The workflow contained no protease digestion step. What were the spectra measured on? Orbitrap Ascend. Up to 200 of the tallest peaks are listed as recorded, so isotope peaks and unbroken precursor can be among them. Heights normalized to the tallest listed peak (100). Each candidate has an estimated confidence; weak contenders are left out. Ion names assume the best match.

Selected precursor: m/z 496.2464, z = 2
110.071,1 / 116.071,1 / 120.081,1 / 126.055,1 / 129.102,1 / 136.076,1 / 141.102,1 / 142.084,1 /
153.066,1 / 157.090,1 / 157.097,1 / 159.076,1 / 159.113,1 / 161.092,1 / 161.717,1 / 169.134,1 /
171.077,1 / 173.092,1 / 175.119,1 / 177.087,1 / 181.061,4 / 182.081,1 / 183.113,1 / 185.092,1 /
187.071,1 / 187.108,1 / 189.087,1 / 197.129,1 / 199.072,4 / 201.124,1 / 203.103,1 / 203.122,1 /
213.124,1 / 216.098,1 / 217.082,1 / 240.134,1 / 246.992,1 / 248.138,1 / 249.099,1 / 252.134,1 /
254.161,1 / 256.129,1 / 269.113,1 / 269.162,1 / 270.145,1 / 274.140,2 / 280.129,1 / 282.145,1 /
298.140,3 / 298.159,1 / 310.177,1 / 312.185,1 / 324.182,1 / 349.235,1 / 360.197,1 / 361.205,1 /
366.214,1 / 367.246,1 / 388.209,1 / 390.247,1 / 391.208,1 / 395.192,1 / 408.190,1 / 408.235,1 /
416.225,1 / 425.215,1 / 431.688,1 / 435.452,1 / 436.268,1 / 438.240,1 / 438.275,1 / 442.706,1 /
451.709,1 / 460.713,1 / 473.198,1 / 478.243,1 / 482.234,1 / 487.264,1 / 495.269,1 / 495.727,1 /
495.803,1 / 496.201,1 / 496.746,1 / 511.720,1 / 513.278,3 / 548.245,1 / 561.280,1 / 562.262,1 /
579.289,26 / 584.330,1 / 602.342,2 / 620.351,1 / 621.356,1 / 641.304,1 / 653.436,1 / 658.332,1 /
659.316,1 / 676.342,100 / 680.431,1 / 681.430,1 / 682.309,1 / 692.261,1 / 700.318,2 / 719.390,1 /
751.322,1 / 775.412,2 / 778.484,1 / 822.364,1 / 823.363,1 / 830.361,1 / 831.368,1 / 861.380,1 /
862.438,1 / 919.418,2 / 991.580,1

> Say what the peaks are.
  136.08 immonium Y
  159.11 int SV-CO
  169.13 int VP-CO
  182.08 y(1)+
  187.11 int SV
  189.09 a(2)+
  197.13 int VP
  199.07 b(2)-H2O+
  217.08 b(2)+
  252.13 int PPG
  269.11 y(2)+
  298.14 b(3)-H2O+
  388.21 y(7)++
  395.19 b(4)-H2O+
  408.19 y(3)-NH3+
  408.24 int PPGR
  425.22 y(3)+
  482.23 y(4)+
  495.27 int PPGRS
  561.28 y(5)-H2O+
  562.26 y(5)-NH3+
  579.29 y(5)+
  658.33 y(6)-H2O+
  659.32 y(6)-NH3+
  676.34 y(6)+
  775.41 y(7)+
  862.44 y(8)+

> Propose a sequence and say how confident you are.
ESVPPGRSY
Certainty: 99%
Could also be: nothing close

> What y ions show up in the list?
y1, y2, y3, y4, y5, y6, y7 and y8.

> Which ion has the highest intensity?
At m/z 676.342 the ion is y(6)+, which denotes the last 6 residues (PPGRSY), charge 1+.

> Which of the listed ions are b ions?
b2.

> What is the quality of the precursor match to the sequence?
The theoretical m/z is 496.2458, which gives an error of +1.2 ppm.